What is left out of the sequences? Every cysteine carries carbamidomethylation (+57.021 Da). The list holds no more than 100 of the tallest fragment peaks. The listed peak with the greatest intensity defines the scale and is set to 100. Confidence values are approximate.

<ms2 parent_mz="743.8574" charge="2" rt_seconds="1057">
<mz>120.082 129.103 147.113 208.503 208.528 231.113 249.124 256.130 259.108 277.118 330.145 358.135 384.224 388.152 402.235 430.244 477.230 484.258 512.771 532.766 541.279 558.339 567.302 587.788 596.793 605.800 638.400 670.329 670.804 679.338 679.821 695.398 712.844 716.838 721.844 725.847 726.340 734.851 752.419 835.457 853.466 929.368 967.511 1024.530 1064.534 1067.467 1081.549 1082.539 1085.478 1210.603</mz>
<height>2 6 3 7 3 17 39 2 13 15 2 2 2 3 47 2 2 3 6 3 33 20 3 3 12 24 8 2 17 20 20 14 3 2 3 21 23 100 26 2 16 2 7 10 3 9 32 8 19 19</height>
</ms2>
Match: EFEGGNTGHRPGTK
Estimated probability: 99%
Elemental formula: C62H95N21O22; Precursor error: +2.8 ppm; Backbone bonds with an ion: 11 of 13; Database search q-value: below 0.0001; Precursor neutral mass: 1485.700 Da; Order taken from the database: P11-T13
Explained peaks:
734.851 → parent-H2O 2+
402.235 → y4
249.124 → a2
541.279 → y11 2+
1081.549 → y11
752.419 → y7
605.800 → y12 2+
558.339 → y5
679.338 → y13 2+
1210.603 → y12
1085.478 → b10
670.804 → b13 2+
853.466 → y8
277.118 → b2
695.398 → y6
259.108 → b2-H2O
596.793 → y12-H2O 2+
1024.530 → y10
1067.467 → b10-H2O
967.511 → y9
512.771 → y10 2+
129.103 → y1-H2O
388.152 → b3-H2O
532.766 → y11-NH3 2+
484.258 → y9 2+
1064.534 → y11-NH3
147.113 → y1
384.224 → y4-H2O
120.082 → immonium F
670.329 → y13-H2O 2+
929.368 → b9
835.457 → y8-H2O
256.130 → int. PGT
358.135 → int. EGGN

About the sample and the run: Sampled organism(s): Burkholderia sp. H5.7(2011). Sample details: strain: SRS-46; genome: SAMN08567954; material: cells; treatment: untreated (no uranium); dose: 0 µM uranium; time: 1 day; medium: 4 M medium with 0.04% yeast extract. The proteins underwent trypsin digestion. Note that the instrument was Q Exactive.